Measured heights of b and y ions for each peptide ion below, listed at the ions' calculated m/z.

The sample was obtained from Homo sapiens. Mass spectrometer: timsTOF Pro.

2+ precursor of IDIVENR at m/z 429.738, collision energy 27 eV
add_peak(229.118, 11) <b2>
add_peak(289.162, 7) <y2>
add_peak(342.202, 9) <b3>
add_peak(418.204, 29) <y3>
add_peak(441.271, 6) <b4>
add_peak(517.273, 61) <y4>
add_peak(630.357, 85) <y5>
add_peak(684.356, 7) <b6>
add_peak(745.384, 100) <y6>

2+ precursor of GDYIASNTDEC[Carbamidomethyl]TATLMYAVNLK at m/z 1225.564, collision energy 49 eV
add_peak(336.119, 92) <b3>
add_peak(374.240, 40) <y3>
add_peak(473.308, 52) <y4>
add_peak(520.240, 78) <b5>
add_peak(544.345, 100) <y5>
add_peak(607.272, 70) <b6>
add_peak(707.409, 19) <y6>
add_peak(721.315, 68) <b7>
add_peak(822.363, 63) <b8>
add_peak(838.449, 60) <y7>
add_peak(937.390, 60) <b9>
add_peak(951.533, 82) <y8>
add_peak(1052.581, 58) <y9>
add_peak(1066.432, 81) <b10>
add_peak(1123.618, 53) <y10>
add_peak(1398.548, 61) <b13>

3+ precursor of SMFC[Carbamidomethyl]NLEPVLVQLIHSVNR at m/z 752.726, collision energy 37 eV
add_peak(475.262, 30) <y4>
add_peak(612.321, 17) <y5>
add_peak(639.388, 44) <y11 2+>
add_peak(687.914, 100) <y12 2+>
add_peak(725.405, 19) <y6>
add_peak(752.436, 33) <y13 2+>
add_peak(753.306, 31) <b6>
add_peak(838.489, 23) <y7>
add_peak(865.999, 30) <y15 2+>
add_peak(946.015, 32) <y16 2+>
add_peak(966.548, 46) <y8>
add_peak(1019.549, 44) <y17 2+>
add_peak(1065.616, 22) <y9>
add_peak(1078.470, 18) <b9>
add_peak(1178.700, 31) <y10>

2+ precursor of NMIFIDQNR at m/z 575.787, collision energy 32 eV
add_peak(289.162, 53) <y2>
add_peak(359.175, 18) <b3>
add_peak(417.220, 50) <y3>
add_peak(532.247, 39) <y4>
add_peak(645.331, 37) <y5>
add_peak(792.400, 100) <y6>
add_peak(905.484, 34) <y7>
add_peak(1036.524, 52) <y8>